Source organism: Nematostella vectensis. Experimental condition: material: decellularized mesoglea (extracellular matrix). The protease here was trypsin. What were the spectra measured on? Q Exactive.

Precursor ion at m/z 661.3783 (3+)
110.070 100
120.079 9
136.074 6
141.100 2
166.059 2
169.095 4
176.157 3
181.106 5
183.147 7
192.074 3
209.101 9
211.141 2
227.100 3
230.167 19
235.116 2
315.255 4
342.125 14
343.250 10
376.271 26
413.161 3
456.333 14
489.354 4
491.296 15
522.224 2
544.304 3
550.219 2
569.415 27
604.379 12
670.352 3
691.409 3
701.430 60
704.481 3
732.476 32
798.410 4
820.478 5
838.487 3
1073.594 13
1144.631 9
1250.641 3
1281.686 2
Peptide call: [+229.1629]-LLLYPEDAHPLDK[+229.1629]
P(correct): 0.99
Close rivals: none
Chemical formula: C87[13C]8H150N18[15N]2O25 | Precursor mass error: -8.0 ppm | Intensity explained: 91% | Bond coverage: 10 of 12 | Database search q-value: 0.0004 | Protein: acylaminoacyl-peptidase (NEMVEDRAFT_v1g167135, A7S6Q1) | Location: 693-705 | Organism: Nematostella vectensis | Neutral mass: 1981.113 Da | Order not fixed by the main ion series: P5-D7
Ions assigned:
immonium H: 110.070
immonium Y: 136.074
AH-CO internal: 181.106
PL-CO internal: 183.147
AH internal: 209.101
PL internal: 211.141
PE internal: 227.100
intact tag: 230.167
HP internal: 235.116
a_1: 315.255
PED internal: 342.125
b_1: 343.250
y_1: 376.271
PEDA internal: 413.161
b_2: 456.333
y_2: 491.296
PEDAH internal: 550.219
b_3: 569.415
y_3: 604.379
y_4: 701.430
a_4: 704.481
b_4: 732.476
y_5-H2O: 820.478
y_5: 838.487
b_7: 1073.594
b_8: 1144.631
y_9: 1250.641
b_9: 1281.686